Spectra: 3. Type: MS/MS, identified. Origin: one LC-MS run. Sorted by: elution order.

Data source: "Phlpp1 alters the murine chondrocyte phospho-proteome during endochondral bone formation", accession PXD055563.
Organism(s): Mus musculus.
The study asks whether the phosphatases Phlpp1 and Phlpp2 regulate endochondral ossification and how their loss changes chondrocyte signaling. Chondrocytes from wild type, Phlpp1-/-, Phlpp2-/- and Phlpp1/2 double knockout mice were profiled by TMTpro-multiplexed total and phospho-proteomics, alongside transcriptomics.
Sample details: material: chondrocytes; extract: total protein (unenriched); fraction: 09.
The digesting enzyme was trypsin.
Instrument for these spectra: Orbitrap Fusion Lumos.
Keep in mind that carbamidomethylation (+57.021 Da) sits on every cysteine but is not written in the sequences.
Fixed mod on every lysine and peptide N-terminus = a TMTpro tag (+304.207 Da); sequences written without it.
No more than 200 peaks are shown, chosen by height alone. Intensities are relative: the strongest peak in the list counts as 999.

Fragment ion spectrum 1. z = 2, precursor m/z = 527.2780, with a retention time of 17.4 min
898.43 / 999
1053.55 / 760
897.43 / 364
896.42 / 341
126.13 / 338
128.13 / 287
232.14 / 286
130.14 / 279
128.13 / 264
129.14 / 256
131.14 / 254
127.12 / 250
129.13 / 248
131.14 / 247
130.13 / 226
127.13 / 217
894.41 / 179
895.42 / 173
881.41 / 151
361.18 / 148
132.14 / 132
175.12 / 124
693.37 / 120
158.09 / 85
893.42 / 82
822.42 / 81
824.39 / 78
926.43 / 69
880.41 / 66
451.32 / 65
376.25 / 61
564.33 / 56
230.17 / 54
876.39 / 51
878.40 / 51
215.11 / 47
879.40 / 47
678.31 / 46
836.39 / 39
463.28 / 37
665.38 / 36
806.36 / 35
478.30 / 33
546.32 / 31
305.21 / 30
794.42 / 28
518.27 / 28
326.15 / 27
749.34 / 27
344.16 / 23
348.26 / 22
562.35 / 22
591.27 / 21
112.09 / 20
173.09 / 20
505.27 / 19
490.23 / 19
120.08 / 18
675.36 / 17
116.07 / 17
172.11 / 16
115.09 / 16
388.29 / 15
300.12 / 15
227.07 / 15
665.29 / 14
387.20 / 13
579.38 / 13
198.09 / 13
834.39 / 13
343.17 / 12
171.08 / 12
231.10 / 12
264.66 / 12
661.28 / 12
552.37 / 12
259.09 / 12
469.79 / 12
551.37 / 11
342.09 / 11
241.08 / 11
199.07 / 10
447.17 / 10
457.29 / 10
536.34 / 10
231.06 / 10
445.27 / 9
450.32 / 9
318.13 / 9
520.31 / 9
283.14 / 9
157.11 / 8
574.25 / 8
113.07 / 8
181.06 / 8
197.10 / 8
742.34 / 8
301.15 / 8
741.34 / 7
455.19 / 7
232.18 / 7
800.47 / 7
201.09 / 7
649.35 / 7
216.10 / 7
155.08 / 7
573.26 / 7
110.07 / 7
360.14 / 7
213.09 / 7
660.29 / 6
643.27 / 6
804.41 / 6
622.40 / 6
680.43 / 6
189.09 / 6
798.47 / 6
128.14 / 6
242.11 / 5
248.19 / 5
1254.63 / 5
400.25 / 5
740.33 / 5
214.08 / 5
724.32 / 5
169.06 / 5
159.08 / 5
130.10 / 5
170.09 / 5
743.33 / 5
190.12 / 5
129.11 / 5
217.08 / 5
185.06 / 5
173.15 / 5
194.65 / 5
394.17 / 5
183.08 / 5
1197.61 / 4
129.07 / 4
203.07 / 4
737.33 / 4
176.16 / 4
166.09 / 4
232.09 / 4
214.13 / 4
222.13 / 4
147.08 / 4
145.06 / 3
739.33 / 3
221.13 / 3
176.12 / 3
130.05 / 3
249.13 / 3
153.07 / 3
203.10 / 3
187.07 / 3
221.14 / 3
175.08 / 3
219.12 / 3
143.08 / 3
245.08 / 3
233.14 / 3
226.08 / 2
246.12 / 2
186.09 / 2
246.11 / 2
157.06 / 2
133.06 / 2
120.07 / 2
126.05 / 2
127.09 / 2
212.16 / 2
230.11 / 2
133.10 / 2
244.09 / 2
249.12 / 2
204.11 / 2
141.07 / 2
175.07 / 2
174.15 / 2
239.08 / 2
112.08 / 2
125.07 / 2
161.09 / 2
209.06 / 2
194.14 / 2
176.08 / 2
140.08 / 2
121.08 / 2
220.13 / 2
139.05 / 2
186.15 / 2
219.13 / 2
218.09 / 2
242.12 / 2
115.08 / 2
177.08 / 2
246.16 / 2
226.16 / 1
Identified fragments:
175.12	y1 +R
232.14	y2 +G
361.18	y3 +E
490.23	y4 +E
591.27	y5 +T
678.31	y6 +S
376.25	b1 +A
463.28	b2 +S
564.33	b3 +T
693.37	b4 +E
822.42	b5 +E
157.11	y1-H2O
158.09	y1-NH3
214.13	y2-H2O
215.11	y2-NH3
343.17	y3-H2O
344.16	y3-NH3
573.26	y5-H2O
574.25	y5-NH3
660.29	y6-H2O
661.28	y6-NH3
445.27	b2-H2O
546.32	b3-H2O
675.36	b4-H2O
804.41	b5-H2O
348.26	a1
536.34	a3
665.38	a4
794.42	a5
518.27	prec-H2O^2
1053.55	prec
300.12	int STE-H2O
318.13	int STE
360.14	int TEE
447.17	int STEE
112.09	imm. R-NH3
129.11	imm. R
305.21	whole tag
126.13	reporter ion
127.12	reporter ion
127.13	reporter ion
128.13	reporter ion
128.13	reporter ion
128.14	reporter ion
129.13	reporter ion
129.14	reporter ion
130.13	reporter ion
130.14	reporter ion
131.14	reporter ion
131.14	reporter ion
132.14	reporter ion
176.12	y1 M+1
233.14	y2 M+1
Candidate: ASTEEGR
How sure: 99%

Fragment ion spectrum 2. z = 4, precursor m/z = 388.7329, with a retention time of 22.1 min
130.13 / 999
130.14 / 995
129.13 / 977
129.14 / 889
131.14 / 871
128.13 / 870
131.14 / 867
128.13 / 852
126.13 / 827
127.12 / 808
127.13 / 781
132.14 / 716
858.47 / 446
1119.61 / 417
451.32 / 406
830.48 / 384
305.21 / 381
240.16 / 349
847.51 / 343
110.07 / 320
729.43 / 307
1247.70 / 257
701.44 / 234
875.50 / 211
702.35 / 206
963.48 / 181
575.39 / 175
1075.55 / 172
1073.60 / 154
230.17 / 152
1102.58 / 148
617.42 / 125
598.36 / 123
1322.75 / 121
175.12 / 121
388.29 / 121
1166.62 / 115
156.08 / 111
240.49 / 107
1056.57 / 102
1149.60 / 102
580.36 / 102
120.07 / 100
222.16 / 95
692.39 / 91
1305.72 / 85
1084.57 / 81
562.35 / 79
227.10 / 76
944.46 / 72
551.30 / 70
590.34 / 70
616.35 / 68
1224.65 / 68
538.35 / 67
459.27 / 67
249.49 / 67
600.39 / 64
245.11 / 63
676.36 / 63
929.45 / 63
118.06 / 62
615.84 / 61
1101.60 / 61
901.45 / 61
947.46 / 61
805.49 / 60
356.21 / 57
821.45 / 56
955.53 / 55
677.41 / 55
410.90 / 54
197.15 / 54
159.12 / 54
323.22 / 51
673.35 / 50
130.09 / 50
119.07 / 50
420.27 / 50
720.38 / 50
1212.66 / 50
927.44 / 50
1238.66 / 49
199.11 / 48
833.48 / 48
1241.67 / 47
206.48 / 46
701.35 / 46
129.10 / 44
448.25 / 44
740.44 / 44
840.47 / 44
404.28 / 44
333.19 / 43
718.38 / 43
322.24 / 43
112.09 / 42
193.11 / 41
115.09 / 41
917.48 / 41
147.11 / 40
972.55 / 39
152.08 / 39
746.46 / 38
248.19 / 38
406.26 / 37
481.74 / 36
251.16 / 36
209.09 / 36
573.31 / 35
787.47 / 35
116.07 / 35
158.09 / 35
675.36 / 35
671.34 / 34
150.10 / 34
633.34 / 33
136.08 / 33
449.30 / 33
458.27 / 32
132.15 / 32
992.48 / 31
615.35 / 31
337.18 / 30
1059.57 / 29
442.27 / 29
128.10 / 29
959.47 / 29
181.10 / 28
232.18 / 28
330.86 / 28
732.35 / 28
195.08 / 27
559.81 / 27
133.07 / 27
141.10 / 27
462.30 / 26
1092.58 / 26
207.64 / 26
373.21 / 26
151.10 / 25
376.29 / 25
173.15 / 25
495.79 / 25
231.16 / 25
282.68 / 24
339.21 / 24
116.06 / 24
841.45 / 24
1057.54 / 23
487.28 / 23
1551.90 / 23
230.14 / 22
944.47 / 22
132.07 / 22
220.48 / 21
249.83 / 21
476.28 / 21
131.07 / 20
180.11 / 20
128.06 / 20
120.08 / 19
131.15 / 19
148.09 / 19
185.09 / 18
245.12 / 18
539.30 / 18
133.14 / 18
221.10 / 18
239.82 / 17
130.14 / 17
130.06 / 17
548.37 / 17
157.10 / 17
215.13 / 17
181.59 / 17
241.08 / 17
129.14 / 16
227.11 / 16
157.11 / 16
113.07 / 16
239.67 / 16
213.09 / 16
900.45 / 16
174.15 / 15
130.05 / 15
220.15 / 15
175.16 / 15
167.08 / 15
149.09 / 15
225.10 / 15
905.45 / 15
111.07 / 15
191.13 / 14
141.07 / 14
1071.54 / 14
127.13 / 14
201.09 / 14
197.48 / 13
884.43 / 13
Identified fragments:
451.32	y1 +K
580.36	y2 +E
677.41	y3 +P
339.21	y3^2
231.16	b1^2 +R
617.42	b2 +R
206.48	b2^3
746.46	b3 +E
249.49	b3^3
875.50	b4 +E
972.55	b5 +P
1101.60	b6 +E
551.30	b6^2
562.35	y2-H2O
600.39	b2-NH3
729.43	b3-NH3
858.47	b4-NH3
955.53	b5-NH3
1084.57	b6-NH3
847.51	a4
1073.60	a6
1551.90	prec
112.09	imm. R-NH3
305.21	whole tag
126.13	reporter ion
127.12	reporter ion
127.13	reporter ion
127.13	reporter ion
128.13	reporter ion
128.13	reporter ion
129.13	reporter ion
129.14	reporter ion
129.14	reporter ion
130.13	reporter ion
130.14	reporter ion
130.14	reporter ion
131.14	reporter ion
131.14	reporter ion
131.15	reporter ion
132.14	reporter ion
132.15	reporter ion
133.14	reporter ion
249.83	b3^3 M+1
Candidate: RREEPEK
How sure: 95%

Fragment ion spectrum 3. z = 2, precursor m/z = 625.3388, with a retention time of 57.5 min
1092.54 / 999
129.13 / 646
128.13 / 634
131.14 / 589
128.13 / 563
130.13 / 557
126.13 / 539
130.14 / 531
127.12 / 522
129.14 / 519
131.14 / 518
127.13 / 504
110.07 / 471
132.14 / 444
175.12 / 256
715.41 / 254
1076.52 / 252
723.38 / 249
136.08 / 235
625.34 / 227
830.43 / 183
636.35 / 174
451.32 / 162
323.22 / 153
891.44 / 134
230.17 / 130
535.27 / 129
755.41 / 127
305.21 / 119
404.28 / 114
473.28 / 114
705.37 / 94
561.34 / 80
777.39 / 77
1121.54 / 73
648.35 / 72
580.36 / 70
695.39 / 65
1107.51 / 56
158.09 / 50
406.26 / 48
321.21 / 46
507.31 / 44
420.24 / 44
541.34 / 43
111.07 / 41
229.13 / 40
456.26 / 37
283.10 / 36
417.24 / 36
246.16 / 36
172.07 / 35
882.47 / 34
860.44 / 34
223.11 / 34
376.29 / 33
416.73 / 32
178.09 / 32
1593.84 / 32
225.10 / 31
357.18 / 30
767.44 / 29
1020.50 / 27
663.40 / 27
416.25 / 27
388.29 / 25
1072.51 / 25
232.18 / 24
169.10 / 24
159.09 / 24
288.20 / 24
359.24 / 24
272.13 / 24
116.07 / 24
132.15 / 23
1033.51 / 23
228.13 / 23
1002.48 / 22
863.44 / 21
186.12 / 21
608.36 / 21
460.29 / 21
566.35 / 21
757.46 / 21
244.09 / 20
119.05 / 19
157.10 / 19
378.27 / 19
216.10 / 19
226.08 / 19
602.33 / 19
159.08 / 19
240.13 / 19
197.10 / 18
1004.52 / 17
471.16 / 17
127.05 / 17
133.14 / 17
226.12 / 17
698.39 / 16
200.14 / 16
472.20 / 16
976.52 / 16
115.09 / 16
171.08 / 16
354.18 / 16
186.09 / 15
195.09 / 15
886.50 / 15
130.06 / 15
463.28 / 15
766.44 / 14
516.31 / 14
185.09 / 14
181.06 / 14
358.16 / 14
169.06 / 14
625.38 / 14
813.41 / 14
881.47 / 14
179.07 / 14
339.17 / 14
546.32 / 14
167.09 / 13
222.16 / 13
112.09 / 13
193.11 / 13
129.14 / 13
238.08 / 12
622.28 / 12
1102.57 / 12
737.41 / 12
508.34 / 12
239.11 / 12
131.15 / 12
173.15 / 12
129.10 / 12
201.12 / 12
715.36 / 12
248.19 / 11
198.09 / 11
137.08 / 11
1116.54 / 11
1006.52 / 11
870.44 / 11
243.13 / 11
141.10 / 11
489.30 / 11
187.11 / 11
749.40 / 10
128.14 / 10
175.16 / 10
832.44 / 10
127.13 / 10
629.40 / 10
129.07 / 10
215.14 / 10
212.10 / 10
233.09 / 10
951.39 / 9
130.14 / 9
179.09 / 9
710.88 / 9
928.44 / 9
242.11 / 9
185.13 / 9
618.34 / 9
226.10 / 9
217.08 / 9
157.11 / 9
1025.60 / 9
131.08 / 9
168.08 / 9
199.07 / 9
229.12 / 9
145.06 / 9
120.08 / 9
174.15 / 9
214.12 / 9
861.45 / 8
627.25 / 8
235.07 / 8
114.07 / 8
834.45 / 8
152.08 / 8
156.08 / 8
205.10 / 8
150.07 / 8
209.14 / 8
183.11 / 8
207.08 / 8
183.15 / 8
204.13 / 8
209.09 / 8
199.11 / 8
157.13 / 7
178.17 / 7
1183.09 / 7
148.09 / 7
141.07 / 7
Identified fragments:
175.12	y1 +R
246.16	y2 +A
359.24	y3 +I
473.28	y4 +N
602.33	y5 +E
715.41	y6 +I
830.43	y7 +D
420.24	b1 +D
535.27	b2 +D
648.35	b3 +I
777.39	b4 +E
891.44	b5 +N
1004.52	b6 +I
157.11	y1-H2O
158.09	y1-NH3
229.13	y2-NH3
456.26	y4-NH3
813.41	y7-NH3
749.40	a4
863.44	a5
976.52	a6
625.34	prec^2
339.17	int IEN-H2O
357.18	int IEN
358.16	int DIE
472.20	int DIEN
112.09	imm. R-NH3
305.21	whole tag
126.13	reporter ion
127.12	reporter ion
127.13	reporter ion
127.13	reporter ion
128.13	reporter ion
128.13	reporter ion
128.14	reporter ion
129.13	reporter ion
129.14	reporter ion
129.14	reporter ion
130.13	reporter ion
130.14	reporter ion
130.14	reporter ion
131.14	reporter ion
131.14	reporter ion
131.15	reporter ion
132.14	reporter ion
132.15	reporter ion
133.14	reporter ion
Candidate: DDIENIAR
How sure: 99%
Another precursor seems to contribute: TTESHMDWEK [z=3] - y1 451.32, b2 507.31, y2 580.36, b3 636.35, b4 723.38, y3 766.44, b5 860.44, y4 881.47